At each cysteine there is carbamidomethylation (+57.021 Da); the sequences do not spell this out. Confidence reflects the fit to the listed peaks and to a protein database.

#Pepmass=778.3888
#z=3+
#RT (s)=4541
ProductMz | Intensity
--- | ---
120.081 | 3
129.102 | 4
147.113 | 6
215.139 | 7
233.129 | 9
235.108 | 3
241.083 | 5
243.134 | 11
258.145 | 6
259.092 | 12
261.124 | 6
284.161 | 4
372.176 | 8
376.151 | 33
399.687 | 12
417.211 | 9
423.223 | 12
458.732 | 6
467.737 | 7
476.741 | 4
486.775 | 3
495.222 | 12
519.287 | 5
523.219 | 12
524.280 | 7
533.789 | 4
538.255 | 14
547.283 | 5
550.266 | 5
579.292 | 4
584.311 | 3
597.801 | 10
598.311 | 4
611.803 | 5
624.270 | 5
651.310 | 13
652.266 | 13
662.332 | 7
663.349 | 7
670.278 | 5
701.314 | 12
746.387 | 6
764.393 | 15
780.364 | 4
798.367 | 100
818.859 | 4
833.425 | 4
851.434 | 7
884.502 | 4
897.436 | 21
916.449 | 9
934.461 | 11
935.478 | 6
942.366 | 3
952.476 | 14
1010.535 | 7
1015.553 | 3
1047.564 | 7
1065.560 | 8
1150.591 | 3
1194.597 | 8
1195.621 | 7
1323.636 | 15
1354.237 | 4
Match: TPSDHLLSTLEELVPYDFEK
Reliability: confident, 99%
Formula: C106H161N23O36; Precursor error: -1.2 ppm; Share of listed intensity explained: 79%; Cleavages seen: 13 of 19; Source protein: Pyrin (MEFV, O15553); Measured neutral mass: 2332.145 Da; Order taken from the database: T1-L6, F18-E19
Explained peaks:
immonium F: 120.081
y1-H2O: 129.102
y1: 147.113
int TL: 215.139
int PY-CO: 233.129
int EE-H2O: 241.083
int LE: 243.134
a3: 258.145
int EE: 259.092
int PY: 261.124
int LEE: 372.176
int PYD: 376.151
y6²⁺: 399.687
b8-H2O²⁺: 417.211
y3: 423.223
b9-H2O²⁺: 467.737
b9²⁺: 476.741
int PYDF: 523.219
b10-H2O²⁺: 524.280
y4: 538.255
int PSDHL: 550.266
b11²⁺: 597.801
b6: 651.310
int PYDFE: 652.266
b12²⁺: 662.332
int PSDHLL: 663.349
y5: 701.314
b7-H2O: 746.387
b7: 764.393
y6-H2O: 780.364
y6: 798.367
b8-H2O: 833.425
b8: 851.434
y7: 897.436
b9-H2O: 934.461
b9: 952.476
b10: 1065.560
b11: 1194.597
b12: 1323.636

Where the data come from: Material from Homo sapiens was analysed. Sample conditions: clinical group: histologically normal; time: adult; material: monocytes; extract: basic reversed-phase peptide fractionation; method: basic reversed-phase fractionation, LTQ Orbitrap Elite; fraction: 23. Digested with trypsin. Fragmentation | HCD.